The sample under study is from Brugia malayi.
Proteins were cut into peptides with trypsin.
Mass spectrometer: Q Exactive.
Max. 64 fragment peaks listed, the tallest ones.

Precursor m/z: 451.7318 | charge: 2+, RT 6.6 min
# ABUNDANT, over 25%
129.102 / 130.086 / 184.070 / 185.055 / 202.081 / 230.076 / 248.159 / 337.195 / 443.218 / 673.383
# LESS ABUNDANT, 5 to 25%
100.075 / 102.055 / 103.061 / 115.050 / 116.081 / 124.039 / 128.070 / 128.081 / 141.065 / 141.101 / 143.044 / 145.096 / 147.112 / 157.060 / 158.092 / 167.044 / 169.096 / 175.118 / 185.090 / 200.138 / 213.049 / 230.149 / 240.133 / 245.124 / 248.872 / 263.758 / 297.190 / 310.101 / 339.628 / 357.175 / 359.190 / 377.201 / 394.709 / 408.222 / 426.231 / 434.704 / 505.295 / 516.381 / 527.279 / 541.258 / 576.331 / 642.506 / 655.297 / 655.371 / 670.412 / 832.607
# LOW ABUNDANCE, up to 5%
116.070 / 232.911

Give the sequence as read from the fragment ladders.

The precursor sits at m/z 451.7318 with charge 2+, so the neutral mass is 901.449 Da.

Take water plus a proton (19.018) as the start and read the y series from the C-terminus:
y1 147.112: +128.094 = K
y2 248.159: +101.047 = T
y3 377.201: +129.042 = E
y4 505.295: +128.094 = K
y5 576.331: +71.036 = A
y6 673.383: +97.052 = P
Final y -> MH+: 229.07 = a gap consistent with D + N

Starting from a proton (1.007), the b series reads from the N-terminus:
b2 230.076: +229.069 = a gap consistent with D + N
b ion 655.297: +425.221 = residues not identified by this step
End of the b ladder to MH+ - H2O: 229.15 = a gap consistent with K + T

These singly charged ions give only part of the sequence: <gap 229.069>PAKETK.

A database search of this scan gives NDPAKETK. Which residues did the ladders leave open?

ND accounts for the 229.069 gap (calc. 229.070).
Peptide mass: 901.451 Da (calculated).

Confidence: 99%
Fragment assignments:
673.38	y(6)
129.10	y(1)-H2O
337.20	y(6)(2+)
230.08	b(2)
202.08	a(2)
248.16	y(2)
443.22	p-NH3(2+)
130.09	y(1)-NH3
426.23	internal-PAKE
147.11	y(1)
359.19	y(3)-H2O
169.10	internal-PA
200.14	internal-AK
576.33	y(5)
141.10	internal-PA-CO
297.19	internal-PAK
505.30	y(4)
527.28	internal-PAKET
213.05	b(2)-NH3
655.37	y(6)-H2O
394.71	y(7)(2+)
230.15	y(2)-H2O
655.30	b(6)
102.06	immonium E
377.20	y(3)
310.10	b(3)-NH3